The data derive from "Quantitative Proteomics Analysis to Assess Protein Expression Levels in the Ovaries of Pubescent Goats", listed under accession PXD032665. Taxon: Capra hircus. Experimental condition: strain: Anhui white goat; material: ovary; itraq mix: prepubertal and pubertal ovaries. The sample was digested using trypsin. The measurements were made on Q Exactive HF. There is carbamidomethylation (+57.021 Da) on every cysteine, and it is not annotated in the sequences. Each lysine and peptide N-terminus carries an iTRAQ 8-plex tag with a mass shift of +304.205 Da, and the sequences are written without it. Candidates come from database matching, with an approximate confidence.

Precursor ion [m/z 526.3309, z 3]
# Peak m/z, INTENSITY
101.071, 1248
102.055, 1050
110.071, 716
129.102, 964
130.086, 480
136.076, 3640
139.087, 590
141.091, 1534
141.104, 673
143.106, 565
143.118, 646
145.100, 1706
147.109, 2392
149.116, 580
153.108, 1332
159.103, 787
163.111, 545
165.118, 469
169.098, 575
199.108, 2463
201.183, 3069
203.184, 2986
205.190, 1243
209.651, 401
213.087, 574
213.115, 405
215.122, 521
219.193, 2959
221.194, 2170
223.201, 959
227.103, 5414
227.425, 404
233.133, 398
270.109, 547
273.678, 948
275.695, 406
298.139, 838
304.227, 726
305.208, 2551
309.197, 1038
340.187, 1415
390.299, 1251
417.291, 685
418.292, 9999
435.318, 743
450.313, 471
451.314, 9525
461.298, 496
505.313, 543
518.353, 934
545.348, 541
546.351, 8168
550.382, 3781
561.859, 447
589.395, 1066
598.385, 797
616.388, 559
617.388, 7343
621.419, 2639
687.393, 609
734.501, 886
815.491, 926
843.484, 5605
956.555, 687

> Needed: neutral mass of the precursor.
1575.971 Da. Working: subtract the proton mass 1.00728 from the m/z, then multiply by 3.

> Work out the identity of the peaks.
b1	418.292
y1	451.314
b2	546.351
b3	617.388
b5	843.484
int PE	227.103
y2	550.382
y3	621.419
intact tag	305.208
int PE-CO	199.108
a1	390.299
immonium Q	101.071
a3	589.395
immonium E	102.055
a2	518.353
a5	815.491
y4	734.501
int APE	298.139
b6	956.555
int AP	169.098
y2^2	275.695

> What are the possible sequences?
LQAPELAVK
Confidence in the match: 0.99